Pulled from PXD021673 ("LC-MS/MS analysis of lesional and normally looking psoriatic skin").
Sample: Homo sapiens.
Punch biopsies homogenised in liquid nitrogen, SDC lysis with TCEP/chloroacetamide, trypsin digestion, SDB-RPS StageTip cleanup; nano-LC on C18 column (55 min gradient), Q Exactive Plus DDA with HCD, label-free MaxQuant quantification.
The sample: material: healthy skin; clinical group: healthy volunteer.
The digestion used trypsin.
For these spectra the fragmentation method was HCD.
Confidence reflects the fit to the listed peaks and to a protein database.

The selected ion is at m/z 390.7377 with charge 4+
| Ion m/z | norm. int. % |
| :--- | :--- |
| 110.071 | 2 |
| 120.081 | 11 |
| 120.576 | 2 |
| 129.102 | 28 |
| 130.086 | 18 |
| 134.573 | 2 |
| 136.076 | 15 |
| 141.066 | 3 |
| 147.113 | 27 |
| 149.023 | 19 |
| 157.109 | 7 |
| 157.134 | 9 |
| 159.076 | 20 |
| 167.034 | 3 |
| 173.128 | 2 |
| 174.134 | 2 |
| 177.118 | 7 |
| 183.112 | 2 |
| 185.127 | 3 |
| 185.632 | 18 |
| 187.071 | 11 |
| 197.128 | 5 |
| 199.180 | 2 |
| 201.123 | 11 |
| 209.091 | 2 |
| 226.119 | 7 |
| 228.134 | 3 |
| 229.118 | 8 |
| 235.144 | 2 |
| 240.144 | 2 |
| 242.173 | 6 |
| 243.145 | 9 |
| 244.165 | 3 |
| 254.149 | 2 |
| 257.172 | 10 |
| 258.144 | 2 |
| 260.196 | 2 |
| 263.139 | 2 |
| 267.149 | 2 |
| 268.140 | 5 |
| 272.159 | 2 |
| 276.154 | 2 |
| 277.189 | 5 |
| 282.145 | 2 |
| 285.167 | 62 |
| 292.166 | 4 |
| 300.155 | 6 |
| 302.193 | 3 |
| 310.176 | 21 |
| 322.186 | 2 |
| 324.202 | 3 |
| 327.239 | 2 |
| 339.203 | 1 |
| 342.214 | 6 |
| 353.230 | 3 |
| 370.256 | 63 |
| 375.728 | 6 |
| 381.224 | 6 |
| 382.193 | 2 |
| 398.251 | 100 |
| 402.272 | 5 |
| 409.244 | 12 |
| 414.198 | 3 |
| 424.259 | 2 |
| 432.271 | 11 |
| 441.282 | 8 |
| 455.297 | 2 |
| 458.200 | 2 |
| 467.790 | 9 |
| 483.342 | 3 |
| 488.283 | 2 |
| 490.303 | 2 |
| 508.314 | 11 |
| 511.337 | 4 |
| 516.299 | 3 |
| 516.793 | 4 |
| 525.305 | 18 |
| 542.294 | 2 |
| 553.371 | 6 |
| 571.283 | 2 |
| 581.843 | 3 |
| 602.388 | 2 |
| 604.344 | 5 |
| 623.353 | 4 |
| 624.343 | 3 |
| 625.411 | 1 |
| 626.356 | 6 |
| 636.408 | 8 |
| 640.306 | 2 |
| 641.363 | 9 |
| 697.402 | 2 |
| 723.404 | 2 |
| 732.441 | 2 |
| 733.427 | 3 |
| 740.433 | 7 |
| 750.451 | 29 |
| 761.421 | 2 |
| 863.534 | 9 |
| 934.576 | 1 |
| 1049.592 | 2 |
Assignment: RQIIDAINKVVYK
Conf.: secure
Alternatives: n/a
PTMs: none
Chemical formula: C71H122N20O19
Mass error: +1.4 ppm
Bond coverage: 11 of 12
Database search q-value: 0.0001
Protein: Collagen alpha-3(VI) chain (COL6A3, P12111)
Stretches of unproven order: R1-Q2
Peak assignments: y1 = 147.11; y2 = 310.18; y3 = 409.24; y4 = 508.31; y5 = 636.41; y6 = 750.45; y6^2 = 375.73; y7 = 863.53; y7^2 = 432.27; y8 = 934.58; y8^2 = 467.79; y9 = 1049.59; y9^2 = 525.31; y10^2 = 581.84; b2 = 285.17; b3 = 398.25; b4 = 511.34; b5 = 626.36; b6 = 697.40; y1-H2O = 129.10; y1-NH3 = 130.09; y2-H2O = 292.17; y4-H2O = 490.30; y6-NH3 = 733.43; y9-H2O^2 = 516.30; y9-NH3^2 = 516.79; b2-NH3 = 268.14; b2-NH3^2 = 134.57; b3-NH3 = 381.22; a2 = 257.17; a3 = 370.26; a4 = 483.34; int. AI-CO = 157.13; int. DA-CO = 159.08; int. AI = 185.13; int. DA = 187.07; int. ID-CO = 201.12; int. IN = 228.13; int. ID = 229.12; int. VY-CO = 235.14; int. NK = 243.15; int. VY = 263.14; int. IDA = 300.16; int. KVV = 327.24; int. NKV = 342.21; int. DAIN = 414.20; int. NKVV = 441.28; int. INKV = 455.30; imm(Y) = 136.08